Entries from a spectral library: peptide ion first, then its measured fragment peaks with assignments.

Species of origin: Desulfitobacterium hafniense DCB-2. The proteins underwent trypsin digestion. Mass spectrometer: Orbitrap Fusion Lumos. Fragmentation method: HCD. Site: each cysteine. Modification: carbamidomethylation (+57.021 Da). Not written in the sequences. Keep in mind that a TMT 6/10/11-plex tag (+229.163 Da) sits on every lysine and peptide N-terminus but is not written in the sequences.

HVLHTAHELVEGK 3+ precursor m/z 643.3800
- 562.344, 100 = y3+
- 661.413, 91 = y4+
- 774.498, 85 = y5+
- 110.072, 81 = immonium H
- 433.301, 80 = y2+
- 579.386, 77 = b3+
- 577.822, 67 = b8++
- 466.302, 60 = b2+
- 903.541, 59 = y6+
- 888.532, 49 = b6+
- 499.302, 47
- 230.172, 47 = intact tag
- 367.232, 42 = b1+
- 400.246, 37 = b5-H2O++
- 513.300, 36 = b7++
- 716.446, 35 = b4+
- 267.111, 30 = internal HE
- 817.495, 29 = b5+
- 409.251, 24 = b5++
- 634.865, 22 = b9++ iso1
- 634.364, 21 = b9++
- 870.521, 21 = b6-H2O+
- 435.765, 20 = b6-H2O++
- 444.770, 20 = b6++
- 799.484, 20 = b5-H2O+
- 1040.601, 19 = y7+
- 358.727, 19 = b4++
- 563.824, 18
- 239.115, 18 = internal HT
- 344.729, 17
- 688.451, 16 = a4+
- 338.148, 15 = internal AHE
- 209.105, 15 = internal AH
- 362.185, 15 = internal HEL-H2O
- 376.279, 15 = y1+
- 490.297, 14
- 387.238, 13
- 181.110, 12 = internal AH-CO
- 249.100, 12 = internal HE-H2O
- 885.530, 12 = y6-H2O+
- 544.333, 11 = y3-H2O+
- 310.153, 11 = internal HTA
- 421.767, 11
- 887.510, 10
- 520.805, 10 = y7++
- 568.816, 10 = b8-H2O++
- 380.196, 9 = internal HEL
- 438.306, 9 = a2+
- 773.468, 9
- 1111.638, 8 = y8+
- 386.248, 8
- 339.237, 8 = a1+
- 860.537, 8 = a6+
- 422.757, 8
- 173.151, 8
- 221.105, 7 = internal HT-H2O
- 844.505, 7
- 637.711, 7 = prec-NH3+++
- 504.295, 7 = b7-H2O++
- 620.868, 7
- 439.197, 6 = internal TAHE
- 551.391, 6 = a3+
- 789.500, 6 = a5+
- 1212.686, 6 = y9+
Estimated confidence: near certain, 99%